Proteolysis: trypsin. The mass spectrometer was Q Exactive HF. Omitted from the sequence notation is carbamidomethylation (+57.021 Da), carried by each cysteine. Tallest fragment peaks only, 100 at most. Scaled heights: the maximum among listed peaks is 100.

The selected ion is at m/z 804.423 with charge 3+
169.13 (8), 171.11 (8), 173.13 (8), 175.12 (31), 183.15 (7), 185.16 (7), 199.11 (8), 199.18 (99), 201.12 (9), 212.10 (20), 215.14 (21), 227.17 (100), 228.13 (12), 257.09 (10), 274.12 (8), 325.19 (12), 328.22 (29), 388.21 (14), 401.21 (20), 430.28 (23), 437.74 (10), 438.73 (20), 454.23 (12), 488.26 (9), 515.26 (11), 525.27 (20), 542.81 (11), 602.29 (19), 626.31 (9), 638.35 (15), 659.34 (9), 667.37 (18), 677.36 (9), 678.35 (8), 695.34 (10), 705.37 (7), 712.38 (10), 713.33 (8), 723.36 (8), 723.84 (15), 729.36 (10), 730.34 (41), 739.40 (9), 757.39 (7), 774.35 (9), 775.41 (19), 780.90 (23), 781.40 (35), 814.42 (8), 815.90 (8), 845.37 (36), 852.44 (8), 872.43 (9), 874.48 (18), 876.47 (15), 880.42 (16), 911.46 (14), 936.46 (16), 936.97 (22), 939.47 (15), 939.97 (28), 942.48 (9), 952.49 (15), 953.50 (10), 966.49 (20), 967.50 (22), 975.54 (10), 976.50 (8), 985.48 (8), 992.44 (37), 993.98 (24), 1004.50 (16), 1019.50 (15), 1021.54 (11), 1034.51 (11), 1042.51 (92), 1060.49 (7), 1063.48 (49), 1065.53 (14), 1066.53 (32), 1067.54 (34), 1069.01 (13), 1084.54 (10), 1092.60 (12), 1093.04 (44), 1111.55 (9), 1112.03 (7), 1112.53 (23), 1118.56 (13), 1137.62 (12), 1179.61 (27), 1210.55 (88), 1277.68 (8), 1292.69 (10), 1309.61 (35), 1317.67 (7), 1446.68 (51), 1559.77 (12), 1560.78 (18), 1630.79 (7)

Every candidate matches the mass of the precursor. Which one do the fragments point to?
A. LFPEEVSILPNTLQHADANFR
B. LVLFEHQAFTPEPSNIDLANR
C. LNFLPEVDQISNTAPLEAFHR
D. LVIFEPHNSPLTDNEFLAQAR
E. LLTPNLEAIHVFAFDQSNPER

Choose E, LLTPNLEAIHVFAFDQSNPER. Matched fragment ions of the b and y series: 1 for A, 1 for B, 3 for C, 2 for D and 22 for E.

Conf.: 0.90
Explained peaks: 171.11 internal TP-CO, 175.12 y1, 199.11 internal TP, 199.18 a2, 212.10 internal PN, 215.14 internal LT, 227.17 b2, 228.13 internal NL, 325.19 internal PNL, 328.22 b3, 401.21 y3, 454.23 internal PNLE, 515.26 y4, 525.27 internal PNLEA, 542.81 b10-H2O²⁺, 602.29 y5, 638.35 internal PNLEAI, 695.34 y18³⁺, 713.33 y6-NH3, 723.84 y12²⁺, 730.34 y6, 775.41 b14-NH3²⁺, 815.90 y14²⁺, 845.37 y7, 880.42 y15²⁺, 936.97 y16²⁺, 985.48 y17-NH3²⁺, 992.44 y8, 993.98 y17²⁺, 1042.51 y18²⁺, 1063.48 y9, 1084.54 y19-NH3²⁺, 1093.04 y19²⁺, 1210.55 y10, 1309.61 y11, 1446.68 y12, 1559.77 y13, 1560.78 y13 13C, 1630.79 y14
Probably co-isolated: WSEEGPYPFHINFPYDGVVR, 3+, precursor 803.71. Ions: 274.12 b2, 430.28 y4, 952.49 y8, 1066.53 y9, 1179.61 y10